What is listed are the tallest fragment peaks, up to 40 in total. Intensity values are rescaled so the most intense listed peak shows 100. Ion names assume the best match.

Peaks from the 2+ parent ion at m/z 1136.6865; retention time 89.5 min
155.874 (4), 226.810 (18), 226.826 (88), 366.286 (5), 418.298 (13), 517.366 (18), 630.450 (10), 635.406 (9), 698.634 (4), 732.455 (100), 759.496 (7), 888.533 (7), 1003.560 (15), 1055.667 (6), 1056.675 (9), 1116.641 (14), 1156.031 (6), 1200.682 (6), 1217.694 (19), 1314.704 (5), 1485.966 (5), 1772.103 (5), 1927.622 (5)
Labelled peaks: 635.41 y3 | 732.46 y4 | 1055.67 y7 | 418.30 b1 | 517.37 b2 | 630.45 b3 | 759.50 b4 | 888.53 b5 | 1003.56 b6 | 1116.64 b7 | 1217.69 b8
Match: (tmtpro)-LVLEEDLTPLLPPSK(tmtpro) (prob. 99%)
Monoisotopic mass: 2271.3587 Da | Mass error: -0.1 ppm | Matched intensity: 58% | Cleavages seen: 10 of 14 | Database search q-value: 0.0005 | Protein: Phosphoglucosamine mutase (glmM, Q6MLS4)

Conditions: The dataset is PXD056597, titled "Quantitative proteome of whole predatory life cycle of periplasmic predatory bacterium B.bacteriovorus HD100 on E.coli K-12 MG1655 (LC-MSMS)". Sample species: Bdellovibrio bacteriovorus HD100. Experimental condition: strain: HD100 and K-12 MG1655; material: cell pellet; genotype: wild type; medium: Ca/HEPES buffer. Enzymatic digestion was performed using trypsin. The measurements were made on Orbitrap Fusion Lumos.